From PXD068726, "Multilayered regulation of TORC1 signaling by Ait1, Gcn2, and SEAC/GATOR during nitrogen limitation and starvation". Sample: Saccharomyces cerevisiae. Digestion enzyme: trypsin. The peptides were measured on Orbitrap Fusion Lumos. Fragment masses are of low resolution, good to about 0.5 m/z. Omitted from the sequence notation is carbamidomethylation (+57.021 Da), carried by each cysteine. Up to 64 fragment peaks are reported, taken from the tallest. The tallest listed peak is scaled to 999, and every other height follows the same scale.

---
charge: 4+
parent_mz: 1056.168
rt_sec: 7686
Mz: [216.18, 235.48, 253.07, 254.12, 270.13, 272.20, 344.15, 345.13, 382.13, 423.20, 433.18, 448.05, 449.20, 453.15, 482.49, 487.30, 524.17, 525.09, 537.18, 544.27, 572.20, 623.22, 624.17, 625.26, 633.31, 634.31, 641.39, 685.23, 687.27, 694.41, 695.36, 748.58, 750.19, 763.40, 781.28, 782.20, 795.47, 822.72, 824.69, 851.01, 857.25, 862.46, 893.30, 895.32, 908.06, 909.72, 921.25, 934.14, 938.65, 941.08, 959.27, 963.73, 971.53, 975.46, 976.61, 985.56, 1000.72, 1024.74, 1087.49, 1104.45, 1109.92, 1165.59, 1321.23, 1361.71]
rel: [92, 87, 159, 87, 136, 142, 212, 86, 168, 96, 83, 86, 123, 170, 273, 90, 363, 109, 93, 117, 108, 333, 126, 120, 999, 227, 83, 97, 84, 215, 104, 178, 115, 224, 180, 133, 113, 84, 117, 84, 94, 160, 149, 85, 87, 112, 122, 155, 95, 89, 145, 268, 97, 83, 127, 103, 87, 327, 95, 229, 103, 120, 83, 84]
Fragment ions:
449.20: y(4)
633.31: y(6)
975.46: y(9)
1104.45: y(10)
253.07: b(2)
382.13: b(3)
453.15: b(4)
524.17: b(5)
623.22: b(6)
694.41: b(7)
781.28: b(8)
344.15: y(3)-H2O
1087.49: y(10)-NH3
763.40: b(8)-H2O
862.46: b(9)-H2O
482.49: b(10)-H3PO4^2
525.09: b(5)+i
624.17: b(6)+i
634.31: y(6)+i
695.36: b(7)+i
Candidates, best first:
1. DHEAAVASVT[Phospho]AADNDDPMDIDDTDADT[Phospho]DAENLDPSSQSK | very low, 30%
2. DHEAAVAS[Phospho]VTAADNDDPMDIDDTDADT[Phospho]DAENLDPSSQSK | very low, 20%
3. DHEAAVASVTAADNDDPMDIDDT[Phospho]DADT[Phospho]DAENLDPSSQSK | very low, 15%
4. DHEAAVASVT[Phospho]AADNDDPMDIDDT[Phospho]DADTDAENLDPSSQSK | very low, 10%
Neutral mass: 4220.643 Da